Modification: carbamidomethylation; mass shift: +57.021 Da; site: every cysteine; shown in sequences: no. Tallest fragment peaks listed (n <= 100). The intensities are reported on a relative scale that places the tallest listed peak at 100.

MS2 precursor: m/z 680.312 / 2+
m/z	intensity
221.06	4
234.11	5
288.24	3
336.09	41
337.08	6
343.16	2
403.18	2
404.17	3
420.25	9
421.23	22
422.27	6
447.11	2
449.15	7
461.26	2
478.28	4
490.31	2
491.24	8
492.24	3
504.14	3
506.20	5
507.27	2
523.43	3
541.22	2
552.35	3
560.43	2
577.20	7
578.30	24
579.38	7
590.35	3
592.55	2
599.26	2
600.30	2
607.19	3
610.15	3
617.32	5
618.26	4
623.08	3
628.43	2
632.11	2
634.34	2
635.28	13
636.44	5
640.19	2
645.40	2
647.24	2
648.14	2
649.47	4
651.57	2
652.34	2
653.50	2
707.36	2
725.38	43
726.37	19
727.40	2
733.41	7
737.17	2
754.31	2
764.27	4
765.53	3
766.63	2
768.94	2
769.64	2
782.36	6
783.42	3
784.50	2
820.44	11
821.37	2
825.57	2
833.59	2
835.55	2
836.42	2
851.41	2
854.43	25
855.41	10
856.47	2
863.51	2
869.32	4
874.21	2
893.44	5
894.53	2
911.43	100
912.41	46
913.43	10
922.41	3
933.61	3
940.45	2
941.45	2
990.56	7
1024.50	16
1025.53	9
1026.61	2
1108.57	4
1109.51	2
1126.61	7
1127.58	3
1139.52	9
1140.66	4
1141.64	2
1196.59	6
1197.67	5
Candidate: YGDLGEFSAWSK (99%)
Modifications: none
Molecular formula: C63H86N14O20
Theoretical neutral mass: 1358.6143 Da
Protein: Cof-type HAD-IIB family hydrolase (mhp475, Q600I0)
Taxon: Mesomycoplasma hyopneumoniae
Measured neutral mass: 1358.609 Da
Residues whose order the peaks leave open: S11-K12
Interpreted peaks: 221.06 b2, 234.11 y2, 336.09 b3, 420.25 y3, 421.23 a4, 449.15 b4, 478.28 a5, 491.24 y4, 492.24 y4 isotope, 506.20 b5, 507.27 b5 isotope, 578.30 y5, 579.38 y5 isotope, 617.32 b6-H2O, 635.28 b6, 636.44 b6 isotope, 725.38 y6, 726.37 y6 isotope, 764.27 b7-H2O, 782.36 b7, 783.42 b7 isotope, 836.42 y7-H2O, 851.41 b8-H2O, 854.43 y7, 855.41 y7 isotope, 869.32 b8, 893.44 y8-H2O, 894.53 y8-H2O isotope, 911.43 y8, 912.41 y8 isotope, 922.41 b9-H2O, 940.45 b9, 1024.50 y9, 1025.53 y9 isotope, 1108.57 b10-H2O, 1109.51 b10-H2O isotope, 1126.61 b10, 1127.58 b10 isotope, 1139.52 y10, 1140.66 y10 isotope, 1196.59 y11, 1197.67 y11 isotope

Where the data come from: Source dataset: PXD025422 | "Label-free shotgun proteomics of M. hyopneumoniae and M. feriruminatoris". The study covers Mesomycoplasma hyopneumoniae 232 and Mycoplasma feriruminatoris. Sample details: strain: 232; material: cells; medium: Hayflick medium without glucose with 0.5% sodium pyruvate; time: 48 h growth. Digestion was done with trypsin. Which instrument and fragmentation? LTQ Orbitrap Velos and CID. The fragment scans are low resolution (about ±0.5 m/z).